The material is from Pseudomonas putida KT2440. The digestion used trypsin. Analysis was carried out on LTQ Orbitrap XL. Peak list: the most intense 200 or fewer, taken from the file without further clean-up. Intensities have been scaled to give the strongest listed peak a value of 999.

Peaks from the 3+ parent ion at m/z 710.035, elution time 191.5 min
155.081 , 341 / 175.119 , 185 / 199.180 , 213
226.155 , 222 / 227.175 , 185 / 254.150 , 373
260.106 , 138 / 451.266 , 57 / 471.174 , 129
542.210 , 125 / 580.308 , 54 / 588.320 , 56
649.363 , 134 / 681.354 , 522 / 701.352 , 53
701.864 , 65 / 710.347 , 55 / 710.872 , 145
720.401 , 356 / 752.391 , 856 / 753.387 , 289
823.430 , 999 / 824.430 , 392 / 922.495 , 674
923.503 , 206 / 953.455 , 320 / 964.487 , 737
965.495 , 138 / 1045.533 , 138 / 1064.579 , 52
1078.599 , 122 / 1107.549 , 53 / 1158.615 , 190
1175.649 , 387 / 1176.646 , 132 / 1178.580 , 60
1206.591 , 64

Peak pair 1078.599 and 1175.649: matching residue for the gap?
Difference 97.050, in line with proline (P) (residue mass 97.053).

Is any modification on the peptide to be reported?
No, there is none to report.

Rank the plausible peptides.
QLGLPDEEAPGVVAATEYIR
Confidence in the match: confident, 99%

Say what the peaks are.
y1 = 175.119, y3 = 451.266, y4 = 580.308, y5 = 681.354, y6 = 752.391, y7 = 823.430, y8 = 922.495, y10 = 1078.599, y11 = 1175.649, y11(2+) = 588.320, b9 = 953.455, b11 = 1107.549, b12 = 1206.591, y11-NH3 = 1158.615, int PG = 155.081, int PGV = 254.150, int PDEE = 471.174, int PDEEA = 542.210, y6 M+1 = 753.387, y7 M+1 = 824.430, y8 M+1 = 923.503, y11 M+1 = 1176.646

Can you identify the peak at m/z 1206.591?
The identity of the m/z 1206.591 peak is b12: the first 12 residues (QLGLPDEEAPGV), charge 1+.

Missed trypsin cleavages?
None present.